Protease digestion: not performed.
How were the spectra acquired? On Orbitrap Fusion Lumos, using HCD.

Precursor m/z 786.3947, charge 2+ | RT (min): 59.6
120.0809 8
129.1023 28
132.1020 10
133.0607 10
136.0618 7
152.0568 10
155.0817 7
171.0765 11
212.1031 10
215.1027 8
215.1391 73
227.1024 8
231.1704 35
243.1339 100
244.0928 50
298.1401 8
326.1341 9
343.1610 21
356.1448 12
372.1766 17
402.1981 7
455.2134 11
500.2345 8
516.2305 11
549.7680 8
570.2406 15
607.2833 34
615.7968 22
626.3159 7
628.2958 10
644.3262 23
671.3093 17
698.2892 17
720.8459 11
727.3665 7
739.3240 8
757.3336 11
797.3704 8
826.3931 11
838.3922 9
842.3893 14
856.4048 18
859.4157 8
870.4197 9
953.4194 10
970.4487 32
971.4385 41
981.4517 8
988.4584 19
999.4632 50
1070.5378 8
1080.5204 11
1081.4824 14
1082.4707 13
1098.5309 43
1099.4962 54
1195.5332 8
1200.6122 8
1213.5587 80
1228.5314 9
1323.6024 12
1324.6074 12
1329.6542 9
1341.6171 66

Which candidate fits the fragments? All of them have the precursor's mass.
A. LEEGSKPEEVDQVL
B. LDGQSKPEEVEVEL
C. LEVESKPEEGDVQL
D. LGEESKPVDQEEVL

Result: A, LEEGSKPEEVDQVL. Matched ions (b and y): 18 for A, 2 for B, 9 for C and 7 for D.

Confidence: 0.99
Peaks accounted for: 243.13 b2 | 1213.56 b11 | 215.14 a2 | 1341.62 b12 | 999.46 b9 | 244.09 internal DQ | 1098.53 b10 | 231.17 y2 | 607.28 b11^2 | 644.33 b6 | 343.16 internal VDQ | 671.31 b12^2 | 372.18 b3 | 570.24 internal PEEVD | 1324.61 b12-H2O+i | 1323.60 b12-H2O | 356.14 internal PEE | 455.21 internal PEEV | 720.85 b13^2 | 1080.52 b10-H2O | 516.23 b5 | 132.10 y1 | 1329.65 y12 | 870.42 b8 | 227.10 internal PE | 500.23 b9^2 | 1200.61 y11 | 1070.54 a10 | 215.10 internal VD | 981.45 b9-H2O | 549.77 b10^2 | 626.32 b6-H2O | 402.20 internal EGSK